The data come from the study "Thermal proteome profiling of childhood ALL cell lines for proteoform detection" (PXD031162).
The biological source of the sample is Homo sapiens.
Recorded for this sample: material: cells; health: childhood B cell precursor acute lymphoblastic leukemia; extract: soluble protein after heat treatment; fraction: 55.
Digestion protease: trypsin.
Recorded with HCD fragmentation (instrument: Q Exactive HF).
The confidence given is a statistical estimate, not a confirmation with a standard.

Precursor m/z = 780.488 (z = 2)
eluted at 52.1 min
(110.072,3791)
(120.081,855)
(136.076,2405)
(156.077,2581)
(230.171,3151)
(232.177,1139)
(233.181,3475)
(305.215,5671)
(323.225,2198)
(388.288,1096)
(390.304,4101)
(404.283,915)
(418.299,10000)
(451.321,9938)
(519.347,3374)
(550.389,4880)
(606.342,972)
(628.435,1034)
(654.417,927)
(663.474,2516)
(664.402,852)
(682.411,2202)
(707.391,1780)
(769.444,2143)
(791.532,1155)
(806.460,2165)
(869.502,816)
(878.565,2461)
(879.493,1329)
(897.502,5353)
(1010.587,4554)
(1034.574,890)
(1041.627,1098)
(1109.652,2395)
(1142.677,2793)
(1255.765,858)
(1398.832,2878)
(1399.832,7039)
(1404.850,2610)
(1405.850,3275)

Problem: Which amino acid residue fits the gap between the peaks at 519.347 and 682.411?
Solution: With a residue mass of 163.063, tyrosine (Y) matches the gap of 163.064.

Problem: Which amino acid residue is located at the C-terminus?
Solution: Lysine (K)

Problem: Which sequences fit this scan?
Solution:
1. [TMTpro]-ITYSQIVK[TMTpro] - 99%

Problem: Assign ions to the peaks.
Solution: 451.321 = y1 | 550.389 = y2 | 663.474 = y3 | 791.532 = y4 | 878.565 = y5 | 1041.627 = y6 | 1142.677 = y7 | 418.299 = b1 | 519.347 = b2 | 682.411 = b3 | 769.444 = b4 | 897.502 = b5 | 1010.587 = b6 | 1109.652 = b7 | 664.402 = b3-H2O | 879.493 = b5-H2O | 390.304 = a1 | 654.417 = a3 | 869.502 = a5 | 136.076 = imm(Y) | 305.215 = cleaved tag

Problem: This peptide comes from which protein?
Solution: Rab proteins geranylgeranyltransferase component A 2 (CHML, P26374), residues 217 to 224.